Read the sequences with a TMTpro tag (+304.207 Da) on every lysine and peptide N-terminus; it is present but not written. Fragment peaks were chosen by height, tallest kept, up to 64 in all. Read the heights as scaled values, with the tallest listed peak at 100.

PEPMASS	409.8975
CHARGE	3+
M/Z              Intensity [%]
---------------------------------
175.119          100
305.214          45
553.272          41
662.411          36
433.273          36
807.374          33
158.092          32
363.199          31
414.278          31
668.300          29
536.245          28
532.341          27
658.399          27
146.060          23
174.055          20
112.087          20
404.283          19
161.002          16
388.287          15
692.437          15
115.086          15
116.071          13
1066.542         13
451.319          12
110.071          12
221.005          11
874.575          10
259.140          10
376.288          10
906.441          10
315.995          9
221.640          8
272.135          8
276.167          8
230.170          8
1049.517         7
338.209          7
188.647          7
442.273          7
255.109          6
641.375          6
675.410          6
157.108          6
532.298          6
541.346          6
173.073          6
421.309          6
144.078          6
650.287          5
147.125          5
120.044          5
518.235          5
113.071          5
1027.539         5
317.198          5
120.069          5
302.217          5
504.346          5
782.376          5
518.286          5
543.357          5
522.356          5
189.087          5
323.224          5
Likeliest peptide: VRDW[+3.9949]STR (0.90)
Error: +1.2 ppm
Share of listed intensity explained: 47%
Backbone bonds with an ion: 6 of 6
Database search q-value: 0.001
Protein: Scaffold protein ILK (Ilk, O55222)
Taxon: Mus musculus
Neutral mass: 1226.671 Da
Peak identities: imm. R-NH3 (112.087) | y1-H2O (157.108) | y1-NH3 (158.092) | y1 (175.119) | y2-NH3 (259.140) | y2 (276.167) | intact tag (305.214) | b3²⁺ (338.209) | y3 (363.199) | a1 (376.288) | b1 (404.283) | b6-H2O²⁺ (518.286) | y4-NH3 (536.245) | b2-NH3 (543.357) | y4 (553.272) | y5-H2O (650.287) | y5 (668.300) | b3 (675.410) | y6-NH3 (807.374)

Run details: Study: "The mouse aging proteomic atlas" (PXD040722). Organism of origin: Mus musculus. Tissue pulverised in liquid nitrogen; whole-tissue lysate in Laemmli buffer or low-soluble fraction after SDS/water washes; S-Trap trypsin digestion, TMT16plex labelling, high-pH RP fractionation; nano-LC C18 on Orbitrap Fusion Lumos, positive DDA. The digest was prepared with trypsin. The data come from Orbitrap Fusion Lumos.